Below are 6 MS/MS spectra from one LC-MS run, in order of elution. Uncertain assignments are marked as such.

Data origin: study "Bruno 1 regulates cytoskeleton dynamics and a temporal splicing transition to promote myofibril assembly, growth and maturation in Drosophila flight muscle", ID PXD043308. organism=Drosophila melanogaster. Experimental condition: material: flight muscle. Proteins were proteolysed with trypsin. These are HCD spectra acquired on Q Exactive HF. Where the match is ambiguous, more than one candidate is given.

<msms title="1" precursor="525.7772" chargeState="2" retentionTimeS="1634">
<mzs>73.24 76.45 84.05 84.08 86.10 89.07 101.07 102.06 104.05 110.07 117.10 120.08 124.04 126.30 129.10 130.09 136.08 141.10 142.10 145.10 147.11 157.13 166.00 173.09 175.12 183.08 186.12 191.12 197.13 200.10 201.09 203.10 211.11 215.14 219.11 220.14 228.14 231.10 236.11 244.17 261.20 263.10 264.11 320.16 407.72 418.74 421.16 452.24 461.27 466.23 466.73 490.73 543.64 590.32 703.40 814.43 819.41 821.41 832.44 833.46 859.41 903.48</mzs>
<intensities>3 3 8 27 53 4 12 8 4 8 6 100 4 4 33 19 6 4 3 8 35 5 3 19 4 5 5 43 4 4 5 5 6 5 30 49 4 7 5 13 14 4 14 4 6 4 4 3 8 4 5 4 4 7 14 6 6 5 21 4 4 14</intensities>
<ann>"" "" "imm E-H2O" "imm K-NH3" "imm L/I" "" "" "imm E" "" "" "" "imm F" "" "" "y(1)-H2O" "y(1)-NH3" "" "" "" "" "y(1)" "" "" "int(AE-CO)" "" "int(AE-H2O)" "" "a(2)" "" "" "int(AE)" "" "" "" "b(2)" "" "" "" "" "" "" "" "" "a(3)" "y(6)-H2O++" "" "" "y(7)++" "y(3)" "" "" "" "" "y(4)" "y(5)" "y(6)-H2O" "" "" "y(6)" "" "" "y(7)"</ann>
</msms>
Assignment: FAELEK[+57.0215]EK, 60% / FAELEKE[+57.0215]K, 10%
These differ only in where the modification sits.
Measured neutral mass: 1049.540 Da

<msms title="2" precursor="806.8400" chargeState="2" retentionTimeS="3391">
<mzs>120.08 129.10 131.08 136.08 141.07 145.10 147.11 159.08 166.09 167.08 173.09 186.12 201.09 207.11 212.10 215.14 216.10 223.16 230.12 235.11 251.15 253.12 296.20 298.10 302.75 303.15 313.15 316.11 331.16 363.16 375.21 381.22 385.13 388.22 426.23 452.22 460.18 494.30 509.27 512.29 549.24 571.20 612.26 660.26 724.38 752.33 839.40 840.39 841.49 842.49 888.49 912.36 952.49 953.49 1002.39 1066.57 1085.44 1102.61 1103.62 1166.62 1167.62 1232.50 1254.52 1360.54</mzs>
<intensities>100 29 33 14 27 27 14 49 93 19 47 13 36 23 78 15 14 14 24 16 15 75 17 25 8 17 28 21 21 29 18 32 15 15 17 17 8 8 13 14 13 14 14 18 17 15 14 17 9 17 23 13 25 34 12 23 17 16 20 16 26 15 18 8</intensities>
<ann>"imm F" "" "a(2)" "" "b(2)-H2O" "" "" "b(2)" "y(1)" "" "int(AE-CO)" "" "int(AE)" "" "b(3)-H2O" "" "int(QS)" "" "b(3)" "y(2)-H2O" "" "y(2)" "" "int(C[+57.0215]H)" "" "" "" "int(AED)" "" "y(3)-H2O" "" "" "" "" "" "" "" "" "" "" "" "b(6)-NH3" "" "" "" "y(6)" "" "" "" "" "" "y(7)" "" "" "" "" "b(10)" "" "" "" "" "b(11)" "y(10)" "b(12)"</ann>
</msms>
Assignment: ASAEDNLC[+57.0215]HSFQSF, 99%
Measured neutral mass: 1611.665 Da
Order taken from the database: A1-S2, D5-L7, H9-S10

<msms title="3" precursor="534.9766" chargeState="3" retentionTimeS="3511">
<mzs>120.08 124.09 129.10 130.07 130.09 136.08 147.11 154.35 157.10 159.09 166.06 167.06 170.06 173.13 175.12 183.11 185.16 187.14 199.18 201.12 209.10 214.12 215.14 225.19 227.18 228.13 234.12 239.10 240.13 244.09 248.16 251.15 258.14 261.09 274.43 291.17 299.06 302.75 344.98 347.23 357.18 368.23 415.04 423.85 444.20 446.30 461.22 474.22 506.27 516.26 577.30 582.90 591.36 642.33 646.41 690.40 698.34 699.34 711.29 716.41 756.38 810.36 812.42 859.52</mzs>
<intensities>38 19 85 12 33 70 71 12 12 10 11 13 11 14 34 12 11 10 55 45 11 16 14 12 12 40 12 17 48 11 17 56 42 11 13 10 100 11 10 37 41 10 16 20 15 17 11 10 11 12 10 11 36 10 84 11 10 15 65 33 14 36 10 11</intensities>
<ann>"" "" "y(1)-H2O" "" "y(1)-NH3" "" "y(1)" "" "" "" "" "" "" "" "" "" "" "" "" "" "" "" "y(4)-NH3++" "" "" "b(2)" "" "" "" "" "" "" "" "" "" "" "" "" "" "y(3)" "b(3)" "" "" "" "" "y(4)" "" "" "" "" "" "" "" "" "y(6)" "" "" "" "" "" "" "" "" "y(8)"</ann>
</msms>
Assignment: INELTTANVSLVSIK selected as M+1, 99%
Measured neutral mass: 1601.908 Da (M+1 peak)
Order taken from the database: I1-N2, L4-A7, N8-V9, S10-L11, S13-I14

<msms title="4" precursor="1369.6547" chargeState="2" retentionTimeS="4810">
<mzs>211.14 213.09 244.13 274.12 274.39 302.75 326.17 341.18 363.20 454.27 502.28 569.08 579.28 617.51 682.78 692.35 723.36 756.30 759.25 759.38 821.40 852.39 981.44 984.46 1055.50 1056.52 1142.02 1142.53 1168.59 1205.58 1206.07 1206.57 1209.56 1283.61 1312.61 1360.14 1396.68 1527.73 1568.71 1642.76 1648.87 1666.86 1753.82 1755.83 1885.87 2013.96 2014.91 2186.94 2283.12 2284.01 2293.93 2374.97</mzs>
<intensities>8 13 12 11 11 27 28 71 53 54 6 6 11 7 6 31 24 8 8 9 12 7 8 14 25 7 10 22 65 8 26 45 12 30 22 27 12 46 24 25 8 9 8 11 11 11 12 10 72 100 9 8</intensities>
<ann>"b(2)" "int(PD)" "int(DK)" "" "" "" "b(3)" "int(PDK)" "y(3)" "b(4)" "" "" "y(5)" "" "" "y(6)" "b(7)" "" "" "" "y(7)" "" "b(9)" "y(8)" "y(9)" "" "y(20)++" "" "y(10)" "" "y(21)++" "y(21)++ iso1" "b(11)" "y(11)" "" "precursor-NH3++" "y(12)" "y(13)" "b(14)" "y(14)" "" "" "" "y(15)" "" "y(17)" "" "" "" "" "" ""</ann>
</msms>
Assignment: LPDKPGDEELDMLDLAYELTDTSR selected as M+2, 99%
Measured neutral mass: 2737.295 Da (M+2 peak)
Order taken from the database: L1-P2, P5-D7, T20-D21, T22-R24

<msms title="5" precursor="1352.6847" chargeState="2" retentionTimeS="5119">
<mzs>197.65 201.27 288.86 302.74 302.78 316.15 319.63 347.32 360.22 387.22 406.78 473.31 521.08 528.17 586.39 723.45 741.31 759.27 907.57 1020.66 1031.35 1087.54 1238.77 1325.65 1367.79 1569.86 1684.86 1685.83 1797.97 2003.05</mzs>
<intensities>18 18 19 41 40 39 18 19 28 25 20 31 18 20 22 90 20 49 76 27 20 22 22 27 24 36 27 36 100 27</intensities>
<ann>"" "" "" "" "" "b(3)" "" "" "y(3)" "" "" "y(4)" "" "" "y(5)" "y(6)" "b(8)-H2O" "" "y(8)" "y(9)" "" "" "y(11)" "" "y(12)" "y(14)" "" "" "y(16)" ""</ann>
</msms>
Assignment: LSDVDGDGFLDSDEFALALHLINVK selected as M+1, 90%
Measured neutral mass: 2703.355 Da (M+1 peak)
Order taken from the database: L1-D3, V4-F9, L10-D11, S12-D13, F15-A16, A18-L19, N23-K25

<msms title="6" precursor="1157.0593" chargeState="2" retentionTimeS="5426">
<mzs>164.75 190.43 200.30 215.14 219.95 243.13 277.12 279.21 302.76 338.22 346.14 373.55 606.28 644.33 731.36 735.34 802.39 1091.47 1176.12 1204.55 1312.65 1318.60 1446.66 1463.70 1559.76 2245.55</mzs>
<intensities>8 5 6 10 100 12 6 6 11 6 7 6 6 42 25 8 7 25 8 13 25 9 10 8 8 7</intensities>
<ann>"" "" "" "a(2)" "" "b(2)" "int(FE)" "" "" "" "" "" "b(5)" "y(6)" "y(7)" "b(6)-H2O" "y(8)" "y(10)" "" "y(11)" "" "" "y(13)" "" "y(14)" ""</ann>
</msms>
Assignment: ELFESFIELLC[+57.0215]EASPEAAEK selected as M+1, 90%
Measured neutral mass: 2312.104 Da (M+1 peak)
Order taken from the database: E1-L2, F3-S5, E8-L9, C11-E12, P15-K20